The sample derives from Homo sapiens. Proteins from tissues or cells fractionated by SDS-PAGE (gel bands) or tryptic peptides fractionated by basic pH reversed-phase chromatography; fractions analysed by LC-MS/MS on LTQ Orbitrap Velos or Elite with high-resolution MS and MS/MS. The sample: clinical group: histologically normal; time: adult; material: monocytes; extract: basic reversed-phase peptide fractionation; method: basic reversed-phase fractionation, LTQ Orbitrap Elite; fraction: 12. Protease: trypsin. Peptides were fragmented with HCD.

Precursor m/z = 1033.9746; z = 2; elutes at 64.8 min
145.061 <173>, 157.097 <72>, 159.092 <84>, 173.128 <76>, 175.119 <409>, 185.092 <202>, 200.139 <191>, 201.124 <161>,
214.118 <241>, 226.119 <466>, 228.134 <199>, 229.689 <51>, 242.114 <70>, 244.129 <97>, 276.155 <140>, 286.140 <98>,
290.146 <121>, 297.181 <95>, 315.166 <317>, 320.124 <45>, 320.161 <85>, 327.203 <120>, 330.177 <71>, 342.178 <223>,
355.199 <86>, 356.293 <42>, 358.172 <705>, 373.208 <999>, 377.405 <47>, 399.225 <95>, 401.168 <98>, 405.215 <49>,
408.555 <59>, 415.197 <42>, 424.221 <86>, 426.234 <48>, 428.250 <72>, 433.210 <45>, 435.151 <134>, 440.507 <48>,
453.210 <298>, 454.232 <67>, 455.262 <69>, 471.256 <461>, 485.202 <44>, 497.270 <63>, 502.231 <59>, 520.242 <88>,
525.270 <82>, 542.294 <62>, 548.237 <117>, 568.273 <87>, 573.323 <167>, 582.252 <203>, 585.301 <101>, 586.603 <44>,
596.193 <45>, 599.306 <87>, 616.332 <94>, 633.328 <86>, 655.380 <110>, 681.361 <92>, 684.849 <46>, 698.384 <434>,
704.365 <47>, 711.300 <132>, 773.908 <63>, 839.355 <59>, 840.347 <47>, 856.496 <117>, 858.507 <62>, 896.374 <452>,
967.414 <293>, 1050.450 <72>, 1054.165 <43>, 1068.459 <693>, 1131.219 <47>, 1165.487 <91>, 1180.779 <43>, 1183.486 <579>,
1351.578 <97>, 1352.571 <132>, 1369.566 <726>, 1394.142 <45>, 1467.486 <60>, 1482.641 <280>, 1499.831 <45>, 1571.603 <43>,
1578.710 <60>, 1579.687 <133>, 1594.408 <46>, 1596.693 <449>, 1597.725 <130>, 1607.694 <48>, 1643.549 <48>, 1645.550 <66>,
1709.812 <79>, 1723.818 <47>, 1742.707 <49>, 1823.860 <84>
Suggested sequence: [Carbamyl]-TVNLNLWDTAGQEEYDR
Reliability: very high
Modifications: carbamylation on the N-terminus; Calculated monoisotopic mass: 2065.9341 Da; Explained intensity: 59%
Marked peaks:
175.119,y1
290.146,y2
453.210,y3
582.252,y4
711.300,y5
839.355,y6
896.374,y7
967.414,y8
1068.459,y9
1183.486,y10
1369.566,y11
1482.641,y12
1596.693,y13
145.061,b1
244.129,b2
358.172,b3
471.256,b4
585.301,b5
698.384,b6
1050.450,y9-H2O
226.119,b2-H2O
454.232,b4-NH3
568.273,b5-NH3
681.361,b6-NH3
1597.725,b14-NH3
330.177,a3
200.139,internal NL-CO
214.118,internal VN
228.134,internal NL
327.203,internal VNL
342.178,internal NLN
415.197,internal LWD
455.262,internal NLNL
159.092,immonium W